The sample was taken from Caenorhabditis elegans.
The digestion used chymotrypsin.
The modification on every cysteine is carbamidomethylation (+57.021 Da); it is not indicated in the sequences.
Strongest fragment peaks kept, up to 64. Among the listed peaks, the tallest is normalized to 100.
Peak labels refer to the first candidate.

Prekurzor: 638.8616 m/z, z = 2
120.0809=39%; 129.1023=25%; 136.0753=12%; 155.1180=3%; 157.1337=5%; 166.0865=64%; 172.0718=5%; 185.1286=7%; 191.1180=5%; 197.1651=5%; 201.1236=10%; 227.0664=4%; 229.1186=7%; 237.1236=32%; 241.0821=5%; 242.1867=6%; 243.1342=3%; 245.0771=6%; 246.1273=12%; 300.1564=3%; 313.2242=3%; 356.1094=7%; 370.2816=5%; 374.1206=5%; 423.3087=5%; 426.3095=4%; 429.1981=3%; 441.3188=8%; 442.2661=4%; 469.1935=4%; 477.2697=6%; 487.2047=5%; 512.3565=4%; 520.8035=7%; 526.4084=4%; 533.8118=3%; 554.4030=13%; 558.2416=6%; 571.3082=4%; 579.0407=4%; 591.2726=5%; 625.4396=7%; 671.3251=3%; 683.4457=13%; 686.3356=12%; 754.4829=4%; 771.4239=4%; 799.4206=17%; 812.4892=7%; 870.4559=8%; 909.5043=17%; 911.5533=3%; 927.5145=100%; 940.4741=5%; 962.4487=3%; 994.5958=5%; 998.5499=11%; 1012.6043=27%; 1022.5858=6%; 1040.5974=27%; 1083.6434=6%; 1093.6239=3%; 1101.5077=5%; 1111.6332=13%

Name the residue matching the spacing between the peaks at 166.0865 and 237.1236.
The interval measures 71.0371 and matches alanine (A), residue mass 71.0371.

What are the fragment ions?
* 166.0865 = y1+
* 237.1236 = y2+
* 242.1867 = b2+
* 370.2816 = b3+
* 441.3188 = b4+
* 554.4030 = b5+
* 683.4457 = b6+
* 812.4892 = b7+
* 927.5145 = b8+
* 1040.5974 = b9+
* 520.8035 = b9++
* 1111.6332 = b10+
* 423.3087 = b4-H2O+
* 909.5043 = b8-H2O+
* 1022.5858 = b9-H2O+
* 1093.6239 = b10-H2O+
* 526.4084 = a5+
* 1012.6043 = a9+
* 1083.6434 = a10+
* 157.1337 = internal-AL-CO
* 185.1286 = internal-AL
* 201.1236 = internal-DL-CO
* 227.0664 = internal-ED-H2O
* 229.1186 = internal-DL
* 243.1342 = internal-LE
* 245.0771 = internal-ED
* 300.1564 = internal-DLA
* 313.2242 = internal-IKA
* 356.1094 = internal-EED-H2O
* 374.1206 = internal-EED
* 426.3095 = internal-IKAL
* 429.1981 = internal-EDLA
* 442.2661 = internal-KALE
* 487.2047 = internal-LEED
* 120.0809 = immonium F

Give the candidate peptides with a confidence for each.
KIKALEEDLAF
Match confidence: 99%